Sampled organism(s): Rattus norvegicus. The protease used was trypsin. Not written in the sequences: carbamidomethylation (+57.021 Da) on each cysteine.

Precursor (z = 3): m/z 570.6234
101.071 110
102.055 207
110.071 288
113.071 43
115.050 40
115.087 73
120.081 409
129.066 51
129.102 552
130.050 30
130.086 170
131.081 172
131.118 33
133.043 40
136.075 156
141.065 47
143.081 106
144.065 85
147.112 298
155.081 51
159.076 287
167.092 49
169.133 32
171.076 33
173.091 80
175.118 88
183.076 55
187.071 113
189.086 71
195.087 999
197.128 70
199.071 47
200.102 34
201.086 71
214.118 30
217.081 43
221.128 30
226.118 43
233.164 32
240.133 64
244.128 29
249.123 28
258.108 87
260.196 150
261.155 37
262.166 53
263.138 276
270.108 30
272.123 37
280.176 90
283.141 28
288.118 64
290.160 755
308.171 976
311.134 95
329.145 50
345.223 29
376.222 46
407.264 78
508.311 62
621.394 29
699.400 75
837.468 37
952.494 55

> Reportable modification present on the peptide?
No, nothing to report.

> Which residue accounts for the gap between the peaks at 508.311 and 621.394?
The residue mass of leucine or isoleucine (L/I) is 113.084, which matches the gap of 113.083.

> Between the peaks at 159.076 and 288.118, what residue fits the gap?
A difference of 129.042 is observed; it matches glutamate (E), residue mass 129.043.

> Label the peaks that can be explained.
y1+ = 147.112; y2+ = 260.196; y3+ = 407.264; y4+ = 508.311; y5+ = 621.394; y7+ = 837.468; y8+ = 952.494; b2+ = 159.076; b3+ = 288.118; y1-H2O+ = 129.102; y1-NH3+ = 130.086; b2-H2O+ = 141.065; b3-H2O+ = 270.108; a2+ = 131.081; int AAA = 214.118; int GEA = 258.108; int EAA = 272.123; int GEAA = 329.145; imm E = 102.055; imm F = 120.081

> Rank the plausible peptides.
TGEAAAEKDSEITFIK [almost certain]

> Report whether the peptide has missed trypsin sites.
It contains 1, located after K8.

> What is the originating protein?
Complement C5 (C5, P08650), residues 1591 to 1606 (other genes whose proteins hold it: 1).